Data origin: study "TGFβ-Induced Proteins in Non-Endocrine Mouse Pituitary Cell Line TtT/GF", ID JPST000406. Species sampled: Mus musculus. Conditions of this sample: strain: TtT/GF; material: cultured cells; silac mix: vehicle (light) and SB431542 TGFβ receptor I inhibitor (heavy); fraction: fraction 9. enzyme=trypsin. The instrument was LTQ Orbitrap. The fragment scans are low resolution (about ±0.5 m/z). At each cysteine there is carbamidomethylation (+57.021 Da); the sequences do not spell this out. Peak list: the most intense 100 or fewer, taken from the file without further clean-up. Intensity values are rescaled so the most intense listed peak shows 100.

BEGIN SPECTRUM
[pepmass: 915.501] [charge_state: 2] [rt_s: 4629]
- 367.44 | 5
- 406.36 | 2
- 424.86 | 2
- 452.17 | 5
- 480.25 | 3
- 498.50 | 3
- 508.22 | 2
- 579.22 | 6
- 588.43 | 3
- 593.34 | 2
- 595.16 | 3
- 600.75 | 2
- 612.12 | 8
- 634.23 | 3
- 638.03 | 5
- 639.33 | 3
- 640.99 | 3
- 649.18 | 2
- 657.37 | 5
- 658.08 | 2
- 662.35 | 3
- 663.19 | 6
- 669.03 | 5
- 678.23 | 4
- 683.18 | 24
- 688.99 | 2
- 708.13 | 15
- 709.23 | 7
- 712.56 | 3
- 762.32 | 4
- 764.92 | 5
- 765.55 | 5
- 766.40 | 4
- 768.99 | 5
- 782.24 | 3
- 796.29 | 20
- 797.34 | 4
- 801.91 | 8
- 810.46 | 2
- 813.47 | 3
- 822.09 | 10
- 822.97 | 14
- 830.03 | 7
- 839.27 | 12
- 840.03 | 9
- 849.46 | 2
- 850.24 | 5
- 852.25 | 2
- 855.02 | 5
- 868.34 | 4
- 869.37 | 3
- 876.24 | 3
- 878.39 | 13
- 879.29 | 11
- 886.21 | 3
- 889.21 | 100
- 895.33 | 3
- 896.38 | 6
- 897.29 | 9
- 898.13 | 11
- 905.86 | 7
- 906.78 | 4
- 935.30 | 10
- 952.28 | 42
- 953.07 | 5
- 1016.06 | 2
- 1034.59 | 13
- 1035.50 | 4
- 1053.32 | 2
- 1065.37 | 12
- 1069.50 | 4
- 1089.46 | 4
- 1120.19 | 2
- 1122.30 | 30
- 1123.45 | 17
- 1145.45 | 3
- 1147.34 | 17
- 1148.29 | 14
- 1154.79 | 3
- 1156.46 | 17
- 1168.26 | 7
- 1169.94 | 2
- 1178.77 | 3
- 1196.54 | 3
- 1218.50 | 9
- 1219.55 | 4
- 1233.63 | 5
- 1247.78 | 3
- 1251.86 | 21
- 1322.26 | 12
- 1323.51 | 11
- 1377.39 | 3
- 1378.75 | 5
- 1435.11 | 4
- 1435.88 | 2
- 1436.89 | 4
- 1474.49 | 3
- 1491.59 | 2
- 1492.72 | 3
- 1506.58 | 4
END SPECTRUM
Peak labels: [(452.17, "y4+"), (508.22, "b5+"), (579.22, "b6+"), (595.16, "y5-NH3+"), (612.12, "y5+"), (683.18, "y6+"), (708.13, "b7+"), (709.23, "b7+ isotope"), (796.29, "y7+"), (797.34, "y7+ isotope"), (839.27, "b17++"), (878.39, "b9+"), (895.33, "y8+"), (935.30, "b10+"), (952.28, "y9+"), (1034.59, "b11+"), (1035.50, "b11+ isotope"), (1065.37, "y10+"), (1122.30, "y11+"), (1123.45, "y11+ isotope"), (1147.34, "b12+"), (1148.29, "b12+ isotope"), (1218.50, "b13+"), (1219.55, "b13+ isotope"), (1322.26, "y13+"), (1491.59, "b15+"), (1492.72, "b15+ isotope"), (1506.58, "y15+")]
First choice: VSHALAEGLGVIACIGEK(+6.02) (confidence 99%)
Modifications: a heavy SILAC label on K18
Molecular formula: C73[13C]6H134N22O25S
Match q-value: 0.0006
From protein: Triosephosphate isomerase (Tpi1, P17751)
Order not shown by the fragments: V1-H3, A4-L5, G16-E17